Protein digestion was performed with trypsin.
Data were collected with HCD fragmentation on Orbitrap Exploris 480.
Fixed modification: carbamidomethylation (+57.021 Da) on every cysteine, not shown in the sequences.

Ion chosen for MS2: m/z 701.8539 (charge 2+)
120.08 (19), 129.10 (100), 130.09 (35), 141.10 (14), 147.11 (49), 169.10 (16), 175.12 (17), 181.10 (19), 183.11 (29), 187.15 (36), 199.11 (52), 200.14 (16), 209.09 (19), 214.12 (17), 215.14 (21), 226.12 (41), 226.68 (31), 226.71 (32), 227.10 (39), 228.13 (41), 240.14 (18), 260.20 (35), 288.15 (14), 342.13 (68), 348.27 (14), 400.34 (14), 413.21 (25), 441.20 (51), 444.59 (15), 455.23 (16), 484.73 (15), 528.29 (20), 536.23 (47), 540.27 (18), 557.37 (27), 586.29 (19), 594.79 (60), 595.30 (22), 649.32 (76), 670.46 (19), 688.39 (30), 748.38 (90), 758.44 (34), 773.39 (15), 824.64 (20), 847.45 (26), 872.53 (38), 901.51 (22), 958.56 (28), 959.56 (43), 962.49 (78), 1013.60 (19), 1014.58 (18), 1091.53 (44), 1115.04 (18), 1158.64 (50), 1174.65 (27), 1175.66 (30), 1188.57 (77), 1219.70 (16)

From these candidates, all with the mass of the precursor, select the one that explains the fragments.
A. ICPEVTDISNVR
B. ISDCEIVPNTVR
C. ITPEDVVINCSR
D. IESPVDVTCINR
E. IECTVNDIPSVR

Answer: C, ITPEDVVINCSR.

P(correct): 99%
Fragment assignments:
| m/z | ion |
|---|---|
| 175.12 | y1 |
| 536.23 | y4 |
| 649.32 | y5 |
| 748.38 | y6 |
| 847.45 | y7 |
| 962.49 | y8 |
| 1091.53 | y9 |
| 1188.57 | y10 |
| 594.79 | y10^2 |
| 215.14 | b2 |
| 586.29 | y10-NH3^2 |
| 187.15 | a2 |
| 342.13 | PED internal |
| 441.20 | PEDV internal |
| 540.27 | PEDVV internal |